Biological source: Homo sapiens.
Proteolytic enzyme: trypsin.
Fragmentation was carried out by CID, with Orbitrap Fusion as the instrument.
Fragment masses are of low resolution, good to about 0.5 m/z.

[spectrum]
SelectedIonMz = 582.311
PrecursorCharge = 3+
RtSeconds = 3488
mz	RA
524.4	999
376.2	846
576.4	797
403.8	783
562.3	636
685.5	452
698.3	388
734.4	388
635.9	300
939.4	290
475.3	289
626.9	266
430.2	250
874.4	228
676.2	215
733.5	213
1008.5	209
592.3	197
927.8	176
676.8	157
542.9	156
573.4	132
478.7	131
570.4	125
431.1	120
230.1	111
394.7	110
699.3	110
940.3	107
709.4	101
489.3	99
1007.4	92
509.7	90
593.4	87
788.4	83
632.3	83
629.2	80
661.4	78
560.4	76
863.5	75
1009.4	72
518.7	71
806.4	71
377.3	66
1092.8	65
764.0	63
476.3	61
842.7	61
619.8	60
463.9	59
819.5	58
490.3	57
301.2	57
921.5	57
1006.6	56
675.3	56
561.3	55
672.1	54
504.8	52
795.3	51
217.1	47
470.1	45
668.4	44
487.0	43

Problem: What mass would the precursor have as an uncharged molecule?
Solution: 1743.911 Da = 3 × (m/z − 1.00728).

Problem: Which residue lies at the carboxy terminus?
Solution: The residue is lysine (K).

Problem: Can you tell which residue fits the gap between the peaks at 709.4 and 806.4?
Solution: The separation is 97.0, consistent with proline (P) at residue mass 97.1.

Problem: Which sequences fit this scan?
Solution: FADQHVPGSPFSVK[+229.1629]
Confidence: 0.99

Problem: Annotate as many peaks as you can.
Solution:
y1: 376.2
y1 13C: 377.3
y5^2+: 403.8
y2: 475.3
y2 13C: 476.3
b10-H2O^2+ or y12^3+: 509.7
b10^2+: 518.7
y8^2+: 524.4
y3: 562.3
parent-H2O^3+: 576.4
b11^2+: 592.3
b12-H2O^2+: 626.9
b12^2+: 635.9
b13-NH3^2+ or b13-H2O^2+: 676.8
b13^2+: 685.5
b6: 698.3
b6 13C: 699.3
y4: 709.4
y12^2+: 764.0
y5-H2O: 788.4
b7: 795.3
y5: 806.4
b9-H2O: 921.5
b9: 939.4
b9 13C: 940.3

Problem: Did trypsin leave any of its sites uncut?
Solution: It has none.

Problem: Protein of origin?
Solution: Filamin-A (FLNA, P21333), residues 2120 to 2133.

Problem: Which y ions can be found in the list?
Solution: y1, y2, y3, y4, y5, y8 and y12.